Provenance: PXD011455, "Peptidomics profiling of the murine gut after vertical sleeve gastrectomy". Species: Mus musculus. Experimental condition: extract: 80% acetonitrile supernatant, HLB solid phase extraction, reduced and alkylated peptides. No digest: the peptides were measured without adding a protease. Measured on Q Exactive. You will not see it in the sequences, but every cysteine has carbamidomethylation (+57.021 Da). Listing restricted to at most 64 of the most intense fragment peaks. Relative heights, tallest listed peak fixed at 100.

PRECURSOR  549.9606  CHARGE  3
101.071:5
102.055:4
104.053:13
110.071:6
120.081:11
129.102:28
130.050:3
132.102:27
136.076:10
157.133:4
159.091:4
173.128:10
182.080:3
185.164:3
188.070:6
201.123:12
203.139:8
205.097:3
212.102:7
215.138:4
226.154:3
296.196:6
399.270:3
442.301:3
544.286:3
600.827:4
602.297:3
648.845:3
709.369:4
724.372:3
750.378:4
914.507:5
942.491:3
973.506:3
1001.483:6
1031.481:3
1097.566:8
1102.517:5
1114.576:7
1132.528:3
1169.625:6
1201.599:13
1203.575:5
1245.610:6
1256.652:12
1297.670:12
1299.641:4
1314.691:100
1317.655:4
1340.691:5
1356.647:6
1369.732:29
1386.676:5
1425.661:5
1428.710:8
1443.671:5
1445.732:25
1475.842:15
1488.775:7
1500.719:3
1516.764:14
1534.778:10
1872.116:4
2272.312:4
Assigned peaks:
- 132.10: y1
- 203.14: y2
- 724.37: y12++
- 1534.78: y13
- 201.12: b2
- 600.83: b10++
- 1314.69: b11
- 1445.73: b12
- 1516.76: b13
- 296.20: b3-H2O
- 1297.67: b11-NH3
- 648.85: b11-H2O++
- 1428.71: b12-NH3
- 750.38: b13-NH3++
- 173.13: a2
- 1488.78: a13
- 544.29: precursor-NH3+++
- 215.14: internal-LT
- 101.07: imm. Q
- 104.05: imm. M
Possible identities: {"ISLTCKNRVQNMAL": "high, 99%"}
Theoretical neutral mass: 1646.8596 Da
Cleavages seen: 6 of 13
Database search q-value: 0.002
From protein: Translocon-associated protein subunit delta (Ssr4, Q62186)
Position in protein: 52-65
Residues the ladder does not order: L3-Q10